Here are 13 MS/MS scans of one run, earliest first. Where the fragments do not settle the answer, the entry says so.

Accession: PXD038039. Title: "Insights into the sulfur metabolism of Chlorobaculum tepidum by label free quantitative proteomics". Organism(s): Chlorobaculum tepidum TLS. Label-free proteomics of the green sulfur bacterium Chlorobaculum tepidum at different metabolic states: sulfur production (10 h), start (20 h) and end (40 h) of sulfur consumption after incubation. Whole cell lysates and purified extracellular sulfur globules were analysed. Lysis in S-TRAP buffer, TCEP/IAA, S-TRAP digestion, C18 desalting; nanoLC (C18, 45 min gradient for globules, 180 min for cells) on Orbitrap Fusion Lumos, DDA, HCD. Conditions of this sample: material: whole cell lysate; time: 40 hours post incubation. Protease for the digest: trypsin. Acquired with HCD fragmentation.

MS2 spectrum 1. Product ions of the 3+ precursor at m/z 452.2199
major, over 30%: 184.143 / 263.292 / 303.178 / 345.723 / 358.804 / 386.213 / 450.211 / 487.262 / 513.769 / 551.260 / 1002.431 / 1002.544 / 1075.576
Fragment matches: 303.178 y2 | 386.213 y3-CH4SO | 450.211 y3 | 487.262 y4-CH4SO | 551.260 y4
Proposed sequence: KM[+15.9949]LATNETM[+15.9949]QR (confidence 0.90)

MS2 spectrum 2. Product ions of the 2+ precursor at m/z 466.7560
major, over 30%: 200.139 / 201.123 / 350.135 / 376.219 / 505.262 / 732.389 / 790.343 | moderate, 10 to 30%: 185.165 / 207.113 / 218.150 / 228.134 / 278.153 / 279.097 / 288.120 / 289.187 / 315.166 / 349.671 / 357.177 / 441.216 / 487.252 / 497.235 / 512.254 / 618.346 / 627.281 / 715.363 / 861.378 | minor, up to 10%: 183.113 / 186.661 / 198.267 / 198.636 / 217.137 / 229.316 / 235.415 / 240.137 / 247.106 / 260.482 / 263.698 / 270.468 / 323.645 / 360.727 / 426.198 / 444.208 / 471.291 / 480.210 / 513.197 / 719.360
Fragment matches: 183.113 b2-H2O | 200.139 y2-H2O | 201.123 b2 | 218.150 y2 | 228.134 LN internal | 288.120 ESA internal | 289.187 y3 | 315.166 b3 | 357.177 NIE internal | 376.219 y4 | 444.208 NIES internal | 487.252 y5-H2O | 505.262 y5 | 618.346 y6 | 715.363 b7 | 732.389 y7
Proposed sequence: SLNIESAAK (confidence 0.99)

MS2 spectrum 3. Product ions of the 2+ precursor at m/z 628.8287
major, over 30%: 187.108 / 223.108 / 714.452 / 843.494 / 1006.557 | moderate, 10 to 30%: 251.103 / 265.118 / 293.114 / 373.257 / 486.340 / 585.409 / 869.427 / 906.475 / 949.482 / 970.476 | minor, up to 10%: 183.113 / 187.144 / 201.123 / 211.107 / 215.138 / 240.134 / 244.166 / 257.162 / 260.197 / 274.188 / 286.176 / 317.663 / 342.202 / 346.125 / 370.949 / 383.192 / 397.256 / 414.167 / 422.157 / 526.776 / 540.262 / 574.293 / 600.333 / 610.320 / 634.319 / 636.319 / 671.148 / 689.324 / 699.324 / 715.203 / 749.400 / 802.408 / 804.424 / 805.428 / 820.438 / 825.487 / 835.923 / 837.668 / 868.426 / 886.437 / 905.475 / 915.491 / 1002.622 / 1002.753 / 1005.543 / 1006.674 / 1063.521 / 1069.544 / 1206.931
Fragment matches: 223.108 a2 | 251.103 b2 | 257.162 y2-NH3 | 265.118 YE-CO internal | 274.188 y2 | 293.114 YE internal | 342.202 EVL internal | 373.257 y3 | 414.167 b3 | 422.157 YEE internal | 486.340 y4 | 585.409 y5 | 714.452 y6 | 825.487 y7-H2O | 843.494 y7 | 1006.557 y8
Proposed sequence: SYYEEVLVVR (confidence 0.99)

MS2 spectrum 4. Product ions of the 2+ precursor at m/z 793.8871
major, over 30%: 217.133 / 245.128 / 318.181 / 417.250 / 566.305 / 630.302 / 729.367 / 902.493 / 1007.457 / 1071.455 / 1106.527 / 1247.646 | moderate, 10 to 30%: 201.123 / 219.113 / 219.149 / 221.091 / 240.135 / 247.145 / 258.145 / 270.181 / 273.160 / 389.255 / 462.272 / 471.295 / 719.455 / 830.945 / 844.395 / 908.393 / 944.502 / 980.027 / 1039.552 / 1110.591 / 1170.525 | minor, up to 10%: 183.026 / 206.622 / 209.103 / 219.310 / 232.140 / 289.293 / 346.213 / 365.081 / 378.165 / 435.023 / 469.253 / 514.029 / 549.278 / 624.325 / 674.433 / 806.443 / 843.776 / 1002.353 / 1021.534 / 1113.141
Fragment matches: 232.140 y2 | 318.181 b3 | 346.213 FVV internal | 378.165 VYD internal | 389.255 a4 | 417.250 b4 | 469.253 y5-CH4SO | 566.305 y6-CH4SO | 630.302 y6 | 729.367 y7-CH4SO | 844.395 y8-CH4SO | 908.393 y8 | 1007.457 y9-CH4SO | 1071.455 y9 | 1106.527 y10-CH4SO | 1170.525 y10
Proposed sequence: VAFVVYDYPPGM[+15.9949]GR (confidence 0.90)

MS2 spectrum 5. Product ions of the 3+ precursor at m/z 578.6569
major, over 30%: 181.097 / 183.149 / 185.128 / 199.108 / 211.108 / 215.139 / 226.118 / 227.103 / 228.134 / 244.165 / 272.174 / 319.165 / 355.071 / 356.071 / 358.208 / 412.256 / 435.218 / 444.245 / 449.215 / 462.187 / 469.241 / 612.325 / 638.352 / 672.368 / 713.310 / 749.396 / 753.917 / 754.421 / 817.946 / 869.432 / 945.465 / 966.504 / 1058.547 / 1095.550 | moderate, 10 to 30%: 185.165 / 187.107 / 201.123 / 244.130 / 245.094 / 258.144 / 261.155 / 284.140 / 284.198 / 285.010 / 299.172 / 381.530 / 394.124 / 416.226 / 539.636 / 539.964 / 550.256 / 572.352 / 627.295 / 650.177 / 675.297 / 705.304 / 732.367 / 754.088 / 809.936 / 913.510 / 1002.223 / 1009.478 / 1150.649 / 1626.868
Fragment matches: 211.108 b2-NH3 | 228.134 b2 | 244.130 y4++ | 261.155 y2 | 284.198 ALV internal | 299.172 b3 | 358.208 y3 | 412.256 b4 | 469.241 y4-H2O | 612.325 y10++ | 672.368 y6 | 753.917 y13++ | 817.946 y14++ | 966.504 y8 | 1095.550 y9
Proposed sequence: VQALVKEFFGKEPNK (confidence 0.99)

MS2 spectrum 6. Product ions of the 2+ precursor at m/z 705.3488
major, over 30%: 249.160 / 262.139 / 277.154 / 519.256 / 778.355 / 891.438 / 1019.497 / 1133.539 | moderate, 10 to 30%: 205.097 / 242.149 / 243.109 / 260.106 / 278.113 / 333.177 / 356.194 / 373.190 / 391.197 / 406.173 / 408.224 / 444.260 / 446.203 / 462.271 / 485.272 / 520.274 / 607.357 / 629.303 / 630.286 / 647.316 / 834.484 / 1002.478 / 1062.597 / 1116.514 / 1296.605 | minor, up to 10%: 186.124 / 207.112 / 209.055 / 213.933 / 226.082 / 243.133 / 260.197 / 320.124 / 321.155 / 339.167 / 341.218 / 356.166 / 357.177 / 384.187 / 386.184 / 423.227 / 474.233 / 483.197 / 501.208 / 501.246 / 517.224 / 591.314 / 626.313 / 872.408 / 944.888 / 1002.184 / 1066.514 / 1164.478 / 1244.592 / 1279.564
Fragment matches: 242.149 QL internal | 243.109 NQ internal | 249.160 a2 | 260.106 MQ internal | 262.139 y2 | 277.154 b2 | 278.113 YN internal | 333.177 y3 | 356.194 NQL internal | 373.190 b3-H2O | 386.184 QWA internal | 391.197 b3 | 406.173 YNQ internal | 501.208 QWAD internal | 501.246 b4-H2O | 517.224 MQWA internal | 519.256 b4 | 629.303 y5-H2O | 630.286 y5-NH3 | 647.316 y5 | 778.355 y6 | 891.438 b7 | 1002.478 y8-NH3 | 1019.497 y8 | 1116.514 y9-NH3 | 1133.539 y9 | 1296.605 y10
Proposed sequence: IYNQLMQWADK (confidence 0.99)

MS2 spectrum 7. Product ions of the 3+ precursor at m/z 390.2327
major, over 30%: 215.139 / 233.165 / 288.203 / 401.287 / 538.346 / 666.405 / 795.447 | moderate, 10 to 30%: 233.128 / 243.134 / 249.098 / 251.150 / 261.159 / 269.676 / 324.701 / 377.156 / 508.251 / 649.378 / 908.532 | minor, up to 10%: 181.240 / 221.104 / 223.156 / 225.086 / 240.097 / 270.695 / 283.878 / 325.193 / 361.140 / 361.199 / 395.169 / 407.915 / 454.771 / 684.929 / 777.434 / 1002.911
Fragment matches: 215.139 LE-CO internal | 223.156 HI-CO internal | 233.165 a2 | 243.134 LE internal | 251.150 HI internal | 261.159 b2 | 269.676 y4++ | 288.203 y2 | 325.193 y5-NH3++ | 377.156 EQH-H2O internal | 395.169 EQH internal | 401.287 y3 | 454.771 y7++ | 508.251 LEQH internal | 538.346 y4 | 649.378 y5-NH3 | 666.405 y5 | 777.434 y6-H2O | 795.447 y6 | 908.532 y7
Proposed sequence: LFLEQHILR (confidence 0.99)

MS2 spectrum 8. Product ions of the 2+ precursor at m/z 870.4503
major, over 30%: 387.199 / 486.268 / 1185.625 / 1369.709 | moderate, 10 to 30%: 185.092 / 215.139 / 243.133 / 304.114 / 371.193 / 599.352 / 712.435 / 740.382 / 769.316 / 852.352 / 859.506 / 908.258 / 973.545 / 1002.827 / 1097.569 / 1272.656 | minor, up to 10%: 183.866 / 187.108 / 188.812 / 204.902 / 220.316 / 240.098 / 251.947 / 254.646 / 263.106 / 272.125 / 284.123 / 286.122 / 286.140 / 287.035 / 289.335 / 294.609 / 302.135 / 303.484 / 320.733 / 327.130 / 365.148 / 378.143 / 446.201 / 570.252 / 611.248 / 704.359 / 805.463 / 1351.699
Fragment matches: 185.092 PS internal | 215.139 a2 | 243.133 b2 | 327.130 PDN internal | 371.193 b3 | 387.199 y3 | 486.268 y4 | 599.352 y5 | 712.435 y6 | 740.382 y13-H2O++ | 859.506 y7 | 973.545 y8 | 1185.625 y10 | 1272.656 y11 | 1351.699 y12-H2O | 1369.709 y12
Proposed sequence: IEQPSPDNFLIVPDR (confidence 0.99)

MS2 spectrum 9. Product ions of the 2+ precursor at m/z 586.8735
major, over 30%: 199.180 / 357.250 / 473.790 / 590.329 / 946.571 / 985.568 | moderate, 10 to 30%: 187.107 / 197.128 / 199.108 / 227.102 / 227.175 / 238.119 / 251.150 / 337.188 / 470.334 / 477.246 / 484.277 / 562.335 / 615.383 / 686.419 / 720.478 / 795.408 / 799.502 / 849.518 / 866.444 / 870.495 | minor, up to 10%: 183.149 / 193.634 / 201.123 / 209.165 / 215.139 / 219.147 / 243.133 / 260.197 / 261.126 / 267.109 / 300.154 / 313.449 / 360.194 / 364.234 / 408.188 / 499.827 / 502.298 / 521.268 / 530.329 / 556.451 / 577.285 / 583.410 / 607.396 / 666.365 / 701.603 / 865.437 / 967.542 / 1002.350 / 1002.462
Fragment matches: 199.180 a2 | 209.165 b2-H2O | 227.175 b2 | 260.197 y2 | 357.250 y3 | 364.234 IHI internal | 470.334 y4 | 473.790 y8++ | 477.246 PEIH internal | 530.329 y9++ | 590.329 PEIHI internal | 607.396 y5 | 720.478 y6 | 849.518 y7 | 946.571 y8
Proposed sequence: ILPEIHIPLK (confidence 0.99)
Probably mixed in: SVGELALVLDR/2 at m/z 586.34, with 187.107 b2 | 502.298 y4 | 615.383 y5 | 686.419 y6 | 799.502 y7 | 985.568 y9

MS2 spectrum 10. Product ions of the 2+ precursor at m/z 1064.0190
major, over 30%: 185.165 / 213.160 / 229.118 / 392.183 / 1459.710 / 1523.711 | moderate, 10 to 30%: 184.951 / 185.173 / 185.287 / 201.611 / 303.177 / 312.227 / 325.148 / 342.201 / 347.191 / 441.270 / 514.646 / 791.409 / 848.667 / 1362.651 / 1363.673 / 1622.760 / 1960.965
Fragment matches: 185.165 a2 | 213.160 b2 | 229.118 VE internal | 303.177 y2 | 312.227 b3 | 342.201 IVE internal | 392.183 VEY internal | 441.270 b4 | 791.409 y6 | 1362.651 y11-CH4SO | 1459.710 y12-CH4SO | 1523.711 y12 | 1622.760 y13-CH4SO
Proposed sequence: VIVEYPTFEEELEVM[+15.9949]QR (confidence 0.90)

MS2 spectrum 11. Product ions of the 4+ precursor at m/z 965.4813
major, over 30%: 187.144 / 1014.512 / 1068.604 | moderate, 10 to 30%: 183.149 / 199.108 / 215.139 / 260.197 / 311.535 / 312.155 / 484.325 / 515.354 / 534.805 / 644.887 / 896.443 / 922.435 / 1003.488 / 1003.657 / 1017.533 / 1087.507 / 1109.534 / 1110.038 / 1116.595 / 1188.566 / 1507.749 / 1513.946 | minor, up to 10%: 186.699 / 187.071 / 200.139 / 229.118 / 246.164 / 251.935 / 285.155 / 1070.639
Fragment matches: 187.144 a2 | 215.139 b2 | 1014.512 y10 | 1017.533 b9 | 1116.595 b10 | 1507.749 b13
Proposed sequence: ITRFEVDGVVFEDGSKLESDLTM[+15.9949]FIPAGSGHSVFR (confidence 0.60) / anything else (confidence 0.40)

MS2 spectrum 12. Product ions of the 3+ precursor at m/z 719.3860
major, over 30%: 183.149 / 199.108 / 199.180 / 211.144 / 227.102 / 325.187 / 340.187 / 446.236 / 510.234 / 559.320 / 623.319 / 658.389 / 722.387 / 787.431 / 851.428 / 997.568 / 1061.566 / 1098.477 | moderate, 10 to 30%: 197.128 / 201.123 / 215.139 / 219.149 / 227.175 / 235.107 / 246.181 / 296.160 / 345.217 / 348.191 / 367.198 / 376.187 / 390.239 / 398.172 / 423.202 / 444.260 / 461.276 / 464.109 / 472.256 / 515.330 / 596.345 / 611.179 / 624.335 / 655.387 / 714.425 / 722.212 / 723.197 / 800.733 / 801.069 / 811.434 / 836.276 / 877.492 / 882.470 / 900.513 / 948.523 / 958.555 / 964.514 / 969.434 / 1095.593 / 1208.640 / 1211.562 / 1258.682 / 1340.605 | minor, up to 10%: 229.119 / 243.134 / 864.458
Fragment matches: 199.180 a2 | 227.175 b2 | 325.187 PLN internal | 340.187 PLE internal | 348.191 LYA internal | 390.239 b3 | 398.172 YAY internal | 423.202 y3 | 446.236 y4-CH4SO | 461.276 b4 | 472.256 PLNF internal | 510.234 y4 | 559.320 y5-CH4SO | 596.345 a5 | 623.319 y5 | 624.335 b5 | 658.389 y6-CH4SO | 722.387 y6 | 787.431 y7-CH4SO | 851.428 y7 | 900.513 y8-CH4SO | 948.523 b8 | 964.514 y8 | 997.568 y9-CH4SO | 1061.566 y9 | 1095.593 b9 | 1208.640 y10 | 1258.682 y11-CH4SO
Proposed sequence: LLYAYPLNFPLEVISTM[+15.9949]R (confidence 0.99)

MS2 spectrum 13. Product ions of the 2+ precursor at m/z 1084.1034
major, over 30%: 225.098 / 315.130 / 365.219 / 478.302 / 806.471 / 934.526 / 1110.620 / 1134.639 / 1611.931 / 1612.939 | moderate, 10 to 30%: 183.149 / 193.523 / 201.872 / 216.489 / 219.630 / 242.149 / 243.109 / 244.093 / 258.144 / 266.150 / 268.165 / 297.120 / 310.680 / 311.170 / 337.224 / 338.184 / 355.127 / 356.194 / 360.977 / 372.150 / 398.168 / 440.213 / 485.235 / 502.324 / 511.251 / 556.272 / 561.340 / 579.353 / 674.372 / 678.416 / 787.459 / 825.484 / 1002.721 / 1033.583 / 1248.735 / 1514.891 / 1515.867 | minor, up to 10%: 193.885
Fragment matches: 242.149 b3 | 243.109 GAN internal | 258.144 y2-H2O | 266.150 APP internal | 268.165 PAV internal | 297.120 ANE-H2O internal | 315.130 ANE internal | 338.184 b4-H2O | 356.194 b4 | 365.219 PPAV internal | 372.150 GANE internal | 478.302 PPAVI internal | 485.235 b5 | 502.324 y4 | 556.272 b6 | 579.353 PPAVIT internal | 674.372 y6 | 787.459 y7 | 806.471 y15++ | 934.526 y8 | 1134.639 y10 | 1514.891 y14 | 1611.931 y15 | 1612.939 y15 isotope
Proposed sequence: LGANEAPPAVITVFLGDLLEK (confidence 0.99)